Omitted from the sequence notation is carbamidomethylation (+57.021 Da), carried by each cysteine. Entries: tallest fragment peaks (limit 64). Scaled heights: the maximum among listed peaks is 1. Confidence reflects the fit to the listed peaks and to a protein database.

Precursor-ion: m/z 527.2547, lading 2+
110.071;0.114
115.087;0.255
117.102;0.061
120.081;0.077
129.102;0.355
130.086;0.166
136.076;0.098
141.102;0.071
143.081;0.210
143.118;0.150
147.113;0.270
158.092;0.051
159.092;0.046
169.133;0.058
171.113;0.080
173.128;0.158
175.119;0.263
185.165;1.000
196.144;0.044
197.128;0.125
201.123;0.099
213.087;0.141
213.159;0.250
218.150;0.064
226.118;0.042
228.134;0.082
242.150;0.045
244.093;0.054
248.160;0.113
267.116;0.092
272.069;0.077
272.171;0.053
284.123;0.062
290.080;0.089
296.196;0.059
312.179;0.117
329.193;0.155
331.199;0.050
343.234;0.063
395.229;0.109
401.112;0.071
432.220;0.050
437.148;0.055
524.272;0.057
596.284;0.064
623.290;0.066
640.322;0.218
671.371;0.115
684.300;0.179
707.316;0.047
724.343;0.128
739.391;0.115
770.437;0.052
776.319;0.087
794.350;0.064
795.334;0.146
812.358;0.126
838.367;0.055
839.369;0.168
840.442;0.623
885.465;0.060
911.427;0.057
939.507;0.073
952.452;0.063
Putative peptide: AAVQCEFTK - near certain
Modifications: only the fixed ones
Molecular formula: C45H72N12O15S
Precursor error: -1.2 ppm
Explained intensity: 28%
Bonds covered: 7 of 8
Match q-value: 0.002
Measured neutral mass: 1052.495 Da
Matched peaks: 115.087 = a2 | 120.081 = imm(F) | 129.102 = y1-H2O | 130.086 = y1-NH3 | 143.081 = b2 | 147.113 = y1 | 242.150 = b3 | 248.160 = y2 | 395.229 = y3 | 437.148 = internal CEF | 524.272 = y4 | 684.300 = y5 | 794.350 = y6-H2O | 795.334 = y6-NH3 | 812.358 = y6 | 911.427 = y7

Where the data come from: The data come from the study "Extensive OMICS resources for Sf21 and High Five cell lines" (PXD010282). The study covers Spodoptera frugiperda and Trichoplusia ni. Sample conditions: strain: Sf21; material: cells; extract: tryptic peptides, high pH reversed-phase prefractionated; method: MaxQuant Andromeda peak list, HCD FTMS. Protein digestion was performed with trypsin. Where isotope peaks gave a fragment's charge, it was converted to its singly charged m/z.